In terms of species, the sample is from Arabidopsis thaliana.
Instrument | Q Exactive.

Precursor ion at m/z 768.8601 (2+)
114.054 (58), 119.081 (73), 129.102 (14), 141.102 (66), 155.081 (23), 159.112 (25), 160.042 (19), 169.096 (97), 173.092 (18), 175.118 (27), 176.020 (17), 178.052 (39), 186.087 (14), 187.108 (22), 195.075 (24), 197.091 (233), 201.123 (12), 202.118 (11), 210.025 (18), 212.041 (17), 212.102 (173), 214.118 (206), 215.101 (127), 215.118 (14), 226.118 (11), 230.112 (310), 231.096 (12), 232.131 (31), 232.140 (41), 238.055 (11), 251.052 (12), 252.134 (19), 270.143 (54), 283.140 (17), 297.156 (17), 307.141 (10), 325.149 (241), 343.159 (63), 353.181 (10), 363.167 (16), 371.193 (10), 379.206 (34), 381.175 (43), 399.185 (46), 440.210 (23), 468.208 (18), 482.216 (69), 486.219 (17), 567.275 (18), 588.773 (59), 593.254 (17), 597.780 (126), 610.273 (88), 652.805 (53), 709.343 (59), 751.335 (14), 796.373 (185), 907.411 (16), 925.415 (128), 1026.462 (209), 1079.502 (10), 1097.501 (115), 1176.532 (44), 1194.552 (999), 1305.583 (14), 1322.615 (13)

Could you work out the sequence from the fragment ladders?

Precursor m/z 768.8601, charge 2+, neutral mass 1535.706 Da.

With water plus a proton (19.018) as the starting point, the y ladder from the C-terminus reads:
y1 175.118: +156.100 = R
y2 232.140: +57.022 = G
y3 379.206: +147.066 = F
y4 482.216: +103.010 = C
y5 610.273: +128.057 = Q
y6 709.343: +99.070 = V
y7 796.373: +87.030 = S
y8 925.415: +129.042 = E
y9 1026.462: +101.047 = T
y10 1097.501: +71.039 = A
y11 1194.552: +97.051 = P
y12 1322.615: +128.063 = Q
Subtract the last y ion from the whole peptide (MH+): 214.10 = perhaps D + V (order unknown)

b ladder, starting at 1.007 for a proton, read from the N-terminus:
b1 114.054: +113.047 = A with the terminal +42.01
b2 215.101: +101.047 = T
b3 343.159: +128.058 = Q
b4 440.210: +97.051 = P
b 1305.583: +865.373 = a stretch that the mass alone does not identify
From the end of the b ladder to the whole peptide (MH+, less water): 213.12 = perhaps G + R, or N + V (order unknown)

Match = [+42.0106]-ATQPATESVQCFGR, mass (calc.) = 1535.704 Da.

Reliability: confident, 99%
Peak annotations: 114.054 b1, 141.102 internal PA-CO, 155.081 internal AT-H2O, 169.096 internal PA, 173.092 internal AT, 175.118 y1, 187.108 a2, 197.091 b2-H2O, 202.118 internal TQ-CO, 212.102 internal TQ-H2O, 215.101 b2, 226.118 internal QP, 230.112 internal TQ, 231.096 internal TE, 232.140 y2, 252.134 internal PAT-H2O, 270.143 internal PAT, 297.156 internal QPA, 325.149 b3-H2O, 343.159 b3, 379.206 y3, 399.185 internal PATE, 440.210 b4, 482.216 y4, 486.219 internal PATES, 588.773 y11-H2O(2+), 597.780 y11(2+), 610.273 y5, 652.805 y12-H2O(2+), 709.343 y6, 796.373 y7, 907.411 y8-H2O, 925.415 y8, 1026.462 y9, 1097.501 y10, 1176.532 y11-H2O, 1194.552 y11, 1305.583 b12, 1322.615 y12